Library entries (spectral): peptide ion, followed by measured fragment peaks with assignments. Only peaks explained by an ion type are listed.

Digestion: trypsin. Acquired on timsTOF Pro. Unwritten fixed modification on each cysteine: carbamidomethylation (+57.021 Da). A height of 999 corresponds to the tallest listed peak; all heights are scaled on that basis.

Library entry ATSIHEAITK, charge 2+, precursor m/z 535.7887
#1 [248.161,171] <y_2>
#2 [500.276,467] <y_9++>
#3 [561.323,153] <y_5>
#4 [680.361,154] <y_6-H2O>
#5 [698.374,999] <y_6>
#6 [710.333,394] <b_7>
#7 [898.499,151] <y_8>
#8 [906.460,383] <b_9-H2O>
Confidence: confident, 99%

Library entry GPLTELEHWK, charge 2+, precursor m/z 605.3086
#1 [240.170,291] <a_3>
#2 [268.161,302] <b_3>
#3 [333.193,638] <y_2>
#4 [470.249,254] <y_3>
#5 [599.284,358] <y_4>
#6 [712.372,363] <y_5>
#7 [841.408,310] <y_6>
#8 [942.458,999] <y_7>
Confidence: confident, 99%